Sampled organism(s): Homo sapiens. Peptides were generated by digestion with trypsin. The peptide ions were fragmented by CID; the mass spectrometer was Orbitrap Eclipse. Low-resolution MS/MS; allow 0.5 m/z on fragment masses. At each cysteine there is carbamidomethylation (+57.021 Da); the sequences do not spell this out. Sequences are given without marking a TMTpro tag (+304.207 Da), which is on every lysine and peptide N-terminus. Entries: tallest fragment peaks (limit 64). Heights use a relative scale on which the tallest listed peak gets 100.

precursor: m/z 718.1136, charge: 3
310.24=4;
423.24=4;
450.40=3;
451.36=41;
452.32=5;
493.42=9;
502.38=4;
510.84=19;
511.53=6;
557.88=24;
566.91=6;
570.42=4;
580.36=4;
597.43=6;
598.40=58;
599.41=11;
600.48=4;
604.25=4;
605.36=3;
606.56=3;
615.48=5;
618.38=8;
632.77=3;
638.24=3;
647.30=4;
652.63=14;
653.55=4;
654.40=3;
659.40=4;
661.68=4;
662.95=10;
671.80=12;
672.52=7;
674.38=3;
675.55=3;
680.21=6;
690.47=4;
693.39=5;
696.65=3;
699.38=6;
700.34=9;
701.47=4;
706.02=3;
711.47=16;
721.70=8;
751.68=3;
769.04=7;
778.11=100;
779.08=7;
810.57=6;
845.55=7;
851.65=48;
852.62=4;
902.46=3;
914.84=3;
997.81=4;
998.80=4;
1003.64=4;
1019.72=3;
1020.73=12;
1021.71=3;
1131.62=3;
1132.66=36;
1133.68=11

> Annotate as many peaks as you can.
ion	m/z
y1+	451.36
y2+	598.40
y3+	711.47
y4+	810.57
y6+	1020.73
y6++	510.84
b3+	618.38
b5+	845.55
b8+	1132.66
b10++	671.80
b12++	778.11
b13++	851.65
y2-H2O+	580.36
b7-H2O++	493.42
b8-H2O++	557.88
b10-H2O++	662.95
y1+ isotope	452.32
y2+ isotope	599.41
y6+ isotope	1021.71
b8+ isotope	1133.68

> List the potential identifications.
ILSVQGTEPLVLFK (99%)

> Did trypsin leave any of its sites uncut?
None were missed.

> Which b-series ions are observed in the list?
b3, b5, b8, b10, b12 and b13.